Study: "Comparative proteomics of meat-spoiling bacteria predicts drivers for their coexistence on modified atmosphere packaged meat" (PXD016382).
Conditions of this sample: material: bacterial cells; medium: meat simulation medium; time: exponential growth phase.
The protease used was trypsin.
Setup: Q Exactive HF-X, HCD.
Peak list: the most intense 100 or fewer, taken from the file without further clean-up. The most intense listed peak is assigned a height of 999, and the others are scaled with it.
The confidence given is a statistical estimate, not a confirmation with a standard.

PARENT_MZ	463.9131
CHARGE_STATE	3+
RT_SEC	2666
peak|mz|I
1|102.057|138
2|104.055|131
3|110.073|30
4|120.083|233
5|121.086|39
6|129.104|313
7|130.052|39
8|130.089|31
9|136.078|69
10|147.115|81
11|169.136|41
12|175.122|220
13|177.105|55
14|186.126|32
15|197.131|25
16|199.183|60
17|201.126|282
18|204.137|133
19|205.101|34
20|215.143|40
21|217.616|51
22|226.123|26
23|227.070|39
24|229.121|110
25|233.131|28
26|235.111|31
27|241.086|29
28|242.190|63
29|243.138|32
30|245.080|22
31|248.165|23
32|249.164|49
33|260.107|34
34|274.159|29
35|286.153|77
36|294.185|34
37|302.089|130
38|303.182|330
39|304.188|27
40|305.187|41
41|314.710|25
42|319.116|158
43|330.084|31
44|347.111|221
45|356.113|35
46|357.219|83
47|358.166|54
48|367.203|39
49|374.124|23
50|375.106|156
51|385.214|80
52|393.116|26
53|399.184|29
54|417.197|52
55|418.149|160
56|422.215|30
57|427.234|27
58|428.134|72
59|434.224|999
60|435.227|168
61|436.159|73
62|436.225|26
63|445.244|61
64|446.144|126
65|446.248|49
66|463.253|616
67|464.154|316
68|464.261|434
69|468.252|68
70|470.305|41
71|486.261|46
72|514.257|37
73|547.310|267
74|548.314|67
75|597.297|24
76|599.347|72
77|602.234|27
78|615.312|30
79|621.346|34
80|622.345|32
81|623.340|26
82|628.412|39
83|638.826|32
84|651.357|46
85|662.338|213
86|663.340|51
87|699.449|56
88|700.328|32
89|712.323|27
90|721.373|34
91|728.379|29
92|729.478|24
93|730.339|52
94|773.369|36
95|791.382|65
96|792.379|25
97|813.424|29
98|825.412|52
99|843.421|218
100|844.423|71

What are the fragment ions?
434.224 → y3
303.182 → y2
201.126 → DL-CO internal
547.310 → y4
175.122 → y1
843.421 → b7
662.338 → y5
435.227 → y3 iso1
102.057 → imm(E)
104.055 → imm(M)
229.121 → DL internal
357.219 → b3
286.153 → y2-NH3
599.347 → b5
844.423 → b7 iso1
548.314 → y4 iso1
791.382 → y6
242.190 → b2
358.166 → DLE internal
825.412 → b7-H2O
417.197 → y3-NH3
217.616 → y3(2+)
663.340 → y5 iso1
486.261 → KDLE internal
470.305 → b4
215.143 → LE-CO internal
227.070 → ED-H2O internal
773.369 → y6-H2O
356.113 → EED-H2O internal
243.138 → LE internal
638.826 → y10(2+)
422.215 → b7(2+)
274.159 → y4(2+)
304.188 → y2 iso1
792.379 → y6 iso1
374.124 → EED internal
245.080 → ED internal

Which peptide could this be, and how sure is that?
1. LKDLEEDIMQR 99%

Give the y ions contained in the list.
y1, y2, y3, y4, y5, y6 and y10.

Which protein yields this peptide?
Putative NAD(FAD) dehydrogenase (BTBSAS_230032, A0A2X0QJ05, Brochothrix thermosphacta), residues 281 to 291 (shared; other genes: 1).

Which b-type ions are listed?
b2, b3, b4, b5 and b7.